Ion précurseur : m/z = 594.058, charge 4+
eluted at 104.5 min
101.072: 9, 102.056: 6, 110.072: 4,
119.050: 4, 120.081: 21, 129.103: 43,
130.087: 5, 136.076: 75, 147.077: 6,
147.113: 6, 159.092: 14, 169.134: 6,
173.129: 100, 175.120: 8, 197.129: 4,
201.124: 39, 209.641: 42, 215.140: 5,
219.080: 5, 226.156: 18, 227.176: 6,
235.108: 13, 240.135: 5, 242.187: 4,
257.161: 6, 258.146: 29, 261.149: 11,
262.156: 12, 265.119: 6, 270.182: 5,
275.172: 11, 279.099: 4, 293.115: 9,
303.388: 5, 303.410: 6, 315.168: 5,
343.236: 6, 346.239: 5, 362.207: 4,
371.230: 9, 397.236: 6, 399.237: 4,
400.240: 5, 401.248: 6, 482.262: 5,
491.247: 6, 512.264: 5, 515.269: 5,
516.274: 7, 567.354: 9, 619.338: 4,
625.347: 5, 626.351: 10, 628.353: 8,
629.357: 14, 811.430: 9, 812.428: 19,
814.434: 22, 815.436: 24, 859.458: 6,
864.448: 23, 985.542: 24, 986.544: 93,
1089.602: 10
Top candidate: IKEPVYEYDFPKPYLTDQK
Confidence in the match: 99%
Runners-up: none in contention
Chemical formula: C113H165N23O33
Calculated mass: 2372.1940 Da
Bond coverage: 9 of 18
From protein: Large ribosomal subunit protein mL38 (mRpL38, Q9VY48)
Organism: Drosophila melanogaster
Stretches of unproven order: I1-K2, P4-V5, Y6-E7, Y8-F10, P11-K12, P13-L15, T16-D17
Annotated peaks:
101.072: immonium Q
102.056: immonium E
120.081: immonium F
129.103: y1-H2O+
130.087: y1-NH3+
136.076: immonium Y
147.113: y1+
242.187: b2+
257.161: y2-H2O+
258.146: y2-NH3+
275.172: y2+
343.236: a3+
371.230: b3+
491.247: y4+
567.354: b5+
859.458: b7+
864.448: y7+
1089.602: y9+

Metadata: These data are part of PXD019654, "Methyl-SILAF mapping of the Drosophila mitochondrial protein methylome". Source organism: Drosophila melanogaster. Protease for the digest: trypsin. Fragmentation by HCD.